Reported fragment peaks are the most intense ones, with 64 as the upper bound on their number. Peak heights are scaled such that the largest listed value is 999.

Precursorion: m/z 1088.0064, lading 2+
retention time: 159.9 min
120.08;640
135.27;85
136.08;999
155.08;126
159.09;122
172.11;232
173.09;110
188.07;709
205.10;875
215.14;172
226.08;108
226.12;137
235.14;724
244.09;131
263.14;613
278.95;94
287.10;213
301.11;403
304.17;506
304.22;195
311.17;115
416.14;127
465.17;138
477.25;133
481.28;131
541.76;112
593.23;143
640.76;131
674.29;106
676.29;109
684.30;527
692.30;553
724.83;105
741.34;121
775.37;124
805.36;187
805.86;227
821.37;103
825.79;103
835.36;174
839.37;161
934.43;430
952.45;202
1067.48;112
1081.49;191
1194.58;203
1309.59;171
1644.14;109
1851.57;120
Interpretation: LEPHDDQVFLDGNEVYVW (secure)
Mods: none
Calculated mass: 2173.9956 Da
Mass error: +1.2 ppm
Matched intensity: 52%
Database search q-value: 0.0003
From protein: Translocation protein SEC62 (SEC62, Q99442)
Measured neutral mass: 2173.998 Da
Termini: one end was not made by the enzyme
Order not fixed by the main ion series: L1-H4, D5-Q7, D11-E14, V15-Y16
Fragment matches:
205.10,y1
304.17,y2
477.25,b4
835.36,b7
934.43,b8
1081.49,b9
1194.58,b10
805.36,b14^2
215.14,a2
287.10,internal DGN
301.11,internal GNE
416.14,internal DGNE
465.17,internal PHDD
593.23,internal PHDDQ
692.30,internal PHDDQV
120.08,Imm-F
136.08,Imm-Y
159.09,Imm-W
805.86,b14^2 iso1

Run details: Species sampled: Homo sapiens. Experimental condition: material: brain microvessels; extract: tryptic peptides (FASP). Protease: trypsin. Tandem mass spectra were obtained on Q Exactive HF by means of HCD fragmentation.